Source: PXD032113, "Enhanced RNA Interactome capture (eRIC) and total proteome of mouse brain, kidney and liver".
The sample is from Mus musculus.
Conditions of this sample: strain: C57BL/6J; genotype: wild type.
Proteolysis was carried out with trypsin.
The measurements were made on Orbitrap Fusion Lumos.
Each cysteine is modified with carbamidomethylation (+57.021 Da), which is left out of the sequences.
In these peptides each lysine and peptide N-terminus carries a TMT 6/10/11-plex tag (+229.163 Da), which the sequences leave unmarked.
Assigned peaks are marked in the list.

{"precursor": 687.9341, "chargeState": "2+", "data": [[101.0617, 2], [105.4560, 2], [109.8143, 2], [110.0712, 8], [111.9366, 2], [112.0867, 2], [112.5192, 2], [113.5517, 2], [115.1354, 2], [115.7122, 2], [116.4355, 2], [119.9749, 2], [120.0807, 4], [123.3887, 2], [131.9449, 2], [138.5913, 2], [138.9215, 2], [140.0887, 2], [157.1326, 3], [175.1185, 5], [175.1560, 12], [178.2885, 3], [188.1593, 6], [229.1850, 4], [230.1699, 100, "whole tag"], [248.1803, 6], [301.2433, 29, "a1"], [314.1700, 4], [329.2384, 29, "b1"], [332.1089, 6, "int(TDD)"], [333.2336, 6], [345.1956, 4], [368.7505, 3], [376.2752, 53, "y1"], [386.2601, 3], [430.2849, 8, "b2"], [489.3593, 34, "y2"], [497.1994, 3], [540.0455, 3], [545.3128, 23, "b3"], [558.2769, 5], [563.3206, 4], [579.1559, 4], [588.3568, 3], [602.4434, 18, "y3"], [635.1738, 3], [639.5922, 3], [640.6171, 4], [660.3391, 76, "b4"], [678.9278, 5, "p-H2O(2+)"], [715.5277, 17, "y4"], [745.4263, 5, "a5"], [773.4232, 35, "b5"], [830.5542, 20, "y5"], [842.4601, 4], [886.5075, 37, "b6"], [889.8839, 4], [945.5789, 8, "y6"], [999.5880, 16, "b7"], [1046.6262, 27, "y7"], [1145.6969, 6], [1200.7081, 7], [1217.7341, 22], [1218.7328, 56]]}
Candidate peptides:
  VTDDIIIK - high
Molecular formula: C57[13C]8H113N11[15N]2O18
Monoisotopic mass: 1373.8536 Da
Error: +0.1 ppm
Matched intensity: 70%
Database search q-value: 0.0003
Protein's organism: Mus musculus
Order taken from the database: none